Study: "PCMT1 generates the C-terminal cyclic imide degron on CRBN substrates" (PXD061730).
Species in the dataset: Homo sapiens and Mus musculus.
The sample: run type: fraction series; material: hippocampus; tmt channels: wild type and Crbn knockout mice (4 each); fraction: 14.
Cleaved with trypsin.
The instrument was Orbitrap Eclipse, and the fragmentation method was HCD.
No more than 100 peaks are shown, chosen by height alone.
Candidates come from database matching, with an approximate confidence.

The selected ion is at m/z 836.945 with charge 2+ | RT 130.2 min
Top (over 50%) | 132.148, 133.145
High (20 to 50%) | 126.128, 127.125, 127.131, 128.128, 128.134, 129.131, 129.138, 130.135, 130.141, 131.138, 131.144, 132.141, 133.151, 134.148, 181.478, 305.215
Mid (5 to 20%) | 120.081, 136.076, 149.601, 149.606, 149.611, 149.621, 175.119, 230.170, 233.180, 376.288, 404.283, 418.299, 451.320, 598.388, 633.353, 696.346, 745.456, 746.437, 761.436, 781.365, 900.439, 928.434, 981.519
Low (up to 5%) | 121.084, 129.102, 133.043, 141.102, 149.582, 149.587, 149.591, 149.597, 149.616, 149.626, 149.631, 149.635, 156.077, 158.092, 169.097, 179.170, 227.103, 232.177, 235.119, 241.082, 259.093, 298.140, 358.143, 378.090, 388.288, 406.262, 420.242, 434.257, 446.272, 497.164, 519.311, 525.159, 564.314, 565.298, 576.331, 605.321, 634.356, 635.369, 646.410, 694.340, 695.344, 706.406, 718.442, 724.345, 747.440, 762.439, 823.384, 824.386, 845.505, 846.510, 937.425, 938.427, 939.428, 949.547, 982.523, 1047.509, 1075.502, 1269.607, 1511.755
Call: [TMTpro]-VC[Carbamidomethyl]C[Carbamidomethyl]GFFFK[TMTpro] (confident, 99%)
Mods: a TMTpro tag on the N-terminus, carbamidomethylation on C2, carbamidomethylation on C3 and a TMTpro tag on K8; Elemental formula: C66[13C]14H119N13[15N]4O17S2; Monoisotopic mass: 1671.8762 Da; Share of listed intensity explained: 73%; Backbone bonds with an ion: 7 of 7; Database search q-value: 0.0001; Observed mass: 1671.875 Da; Order not shown by the fragments: none
Fragment assignments: imm. F (120.081), imm. F iso1 (121.084), reporter ion (126.128), reporter ion (127.125), reporter ion (127.131), reporter ion (128.128), reporter ion (128.134), reporter ion (129.131), reporter ion (129.138), reporter ion (130.135), reporter ion (130.141), reporter ion (131.138), reporter ion (131.144), reporter ion (132.141), reporter ion (132.148), imm. C(cam) (133.043), reporter ion (133.145), reporter ion (133.151), reporter ion (134.148), tag ion (305.215), a1 (376.288), int(C[Carbamidomethyl]C[Carbamidomethyl]G) (378.090), b1 (404.283), y1 (451.320), int(C[Carbamidomethyl]C[Carbamidomethyl]GF) (525.159), b2 (564.314), y2 (598.388), a3 (696.346), b3 (724.345), y3 (745.456), b4 (781.365), a5 (900.439), b5 (928.434), y5 (949.547), a6 (1047.509), b6 (1075.502), y7 (1269.607)